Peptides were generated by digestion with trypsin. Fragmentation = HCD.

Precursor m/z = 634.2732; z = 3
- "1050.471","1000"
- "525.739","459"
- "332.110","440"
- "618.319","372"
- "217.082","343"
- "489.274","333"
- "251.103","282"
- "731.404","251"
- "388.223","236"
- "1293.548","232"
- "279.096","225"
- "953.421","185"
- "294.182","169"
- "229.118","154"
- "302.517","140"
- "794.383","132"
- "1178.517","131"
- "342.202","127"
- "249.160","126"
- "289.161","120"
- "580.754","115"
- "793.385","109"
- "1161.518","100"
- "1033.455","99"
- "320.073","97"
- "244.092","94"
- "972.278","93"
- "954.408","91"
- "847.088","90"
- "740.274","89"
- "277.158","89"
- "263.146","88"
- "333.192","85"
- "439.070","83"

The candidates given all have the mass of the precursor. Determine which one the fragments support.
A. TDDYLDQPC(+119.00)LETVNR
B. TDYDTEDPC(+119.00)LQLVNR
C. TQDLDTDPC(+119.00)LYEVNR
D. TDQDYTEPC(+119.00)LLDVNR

TDDYLDQPC(+119.00)LETVNR, listed as A. Tally of matched b and y ions: 12 for A, 3 for B, 2 for C and 3 for D.

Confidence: good
Interpreted peaks: y2 289.161, y3 388.223, y4 489.274, y5 618.319, y6 731.404, y7 953.421, y8 1050.471, y8 2+ 525.739, y9 1178.517, y10 1293.548, b2 217.082, b3 332.110, y8-NH3 1033.455, y9-NH3 1161.518, y9-H2O 2+ 580.754, int LD 229.118, int DQ 244.092, int DY-CO 251.103, int DY 279.096, int PC(+119.00) 320.073